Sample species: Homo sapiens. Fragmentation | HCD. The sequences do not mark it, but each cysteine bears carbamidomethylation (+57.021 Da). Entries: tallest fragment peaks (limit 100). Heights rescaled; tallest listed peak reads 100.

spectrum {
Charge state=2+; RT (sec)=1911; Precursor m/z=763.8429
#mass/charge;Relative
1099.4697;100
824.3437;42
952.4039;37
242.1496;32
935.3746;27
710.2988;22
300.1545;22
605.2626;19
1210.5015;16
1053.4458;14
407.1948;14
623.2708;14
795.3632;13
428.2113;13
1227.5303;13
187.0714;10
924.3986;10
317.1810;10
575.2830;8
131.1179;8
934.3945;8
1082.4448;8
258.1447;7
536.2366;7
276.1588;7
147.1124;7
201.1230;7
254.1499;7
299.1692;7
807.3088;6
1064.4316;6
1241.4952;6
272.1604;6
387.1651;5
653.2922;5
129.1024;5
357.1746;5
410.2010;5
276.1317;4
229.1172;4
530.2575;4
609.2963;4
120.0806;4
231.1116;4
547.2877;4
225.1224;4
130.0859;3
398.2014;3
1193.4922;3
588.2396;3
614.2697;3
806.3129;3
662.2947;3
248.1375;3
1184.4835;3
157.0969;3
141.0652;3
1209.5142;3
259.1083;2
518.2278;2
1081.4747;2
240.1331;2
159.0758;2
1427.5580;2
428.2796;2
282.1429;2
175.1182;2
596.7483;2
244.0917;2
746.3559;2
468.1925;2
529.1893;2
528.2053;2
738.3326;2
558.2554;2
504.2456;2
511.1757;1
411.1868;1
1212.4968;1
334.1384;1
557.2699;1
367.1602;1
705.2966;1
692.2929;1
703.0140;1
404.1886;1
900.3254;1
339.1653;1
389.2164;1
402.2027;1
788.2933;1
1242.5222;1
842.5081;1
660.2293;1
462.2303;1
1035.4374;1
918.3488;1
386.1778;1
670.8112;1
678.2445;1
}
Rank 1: ADLQFQNSSEMEK (almost certain)
Formula: C63H99N17O25S
Bond coverage: 11 of 12
Precursor neutral mass: 1525.671 Da
Ions assigned:
imm(F)	120.08
y1-H2O+	129.10
y1-NH3+	130.09
y1+	147.11
a2+	159.08
b2+	187.07
int. DL-CO	201.12
int. DL	229.12
int. LQ	242.15
int. QF-CO	248.14
y2-H2O+	258.14
a3+	272.16
int. QF	276.13
y2+	276.16
b3-H2O+	282.14
b3+	300.15
int. DLQ	357.17
int. LQF	389.22
y3+	407.19
b4-H2O+	410.20
b4-NH3+	411.19
b4+	428.21
y8-NH3++	468.19
int. DLQF	504.25
y4-H2O+	518.23
y4+	536.24
a5+	547.29
b5-H2O+	557.27
b5-NH3+	558.26
b5+	575.28
y5-H2O+	605.26
y10++	614.27
y5+	623.27
y11-NH3++	662.29
y11++	670.81
y6-H2O+	692.29
y6+	710.30
y7-NH3+	807.31
y7+	824.34
y8-H2O+	934.39
y8-NH3+	935.37
y8+	952.40
y9-NH3+	1082.44
y9+	1099.47
y10-H2O+	1209.51
y10-NH3+	1210.50
y10+	1227.53